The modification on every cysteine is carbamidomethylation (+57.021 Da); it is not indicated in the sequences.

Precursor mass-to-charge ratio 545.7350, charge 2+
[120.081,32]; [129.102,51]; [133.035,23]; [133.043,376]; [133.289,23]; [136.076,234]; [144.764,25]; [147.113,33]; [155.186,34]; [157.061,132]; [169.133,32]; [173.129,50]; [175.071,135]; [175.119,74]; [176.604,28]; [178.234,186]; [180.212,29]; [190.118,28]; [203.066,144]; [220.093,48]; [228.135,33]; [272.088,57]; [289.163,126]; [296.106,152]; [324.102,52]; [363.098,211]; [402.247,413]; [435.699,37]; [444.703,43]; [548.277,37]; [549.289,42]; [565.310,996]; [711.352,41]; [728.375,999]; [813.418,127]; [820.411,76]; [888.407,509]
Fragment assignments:
y1: 175.119
y2: 289.163
y3: 402.247
y4: 565.310
y5: 728.375
y6: 888.407
y6^2: 444.703
b2: 203.066
b3: 363.098
y5-NH3: 711.352
a2: 175.071
internal-IN: 228.135
internal-CY-CO: 296.106
internal-CY: 324.102
imm. C(cam): 133.043
imm. Y: 136.076
Candidate: SDCYYINR
Confidence: confident
PTMs: only the fixed ones
Monoisotopic mass: 1089.4549 Da
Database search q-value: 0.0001
Observed mass: 1089.455 Da
Order not shown by the fragments: S1-D2

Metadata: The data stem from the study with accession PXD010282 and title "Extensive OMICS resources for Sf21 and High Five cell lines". Species listed for the study: Spodoptera frugiperda and Trichoplusia ni. The proteins underwent trypsin digestion. These are deconvoluted peaks, so an ion of higher charge, the precursor included, can appear at its 1+ m/z.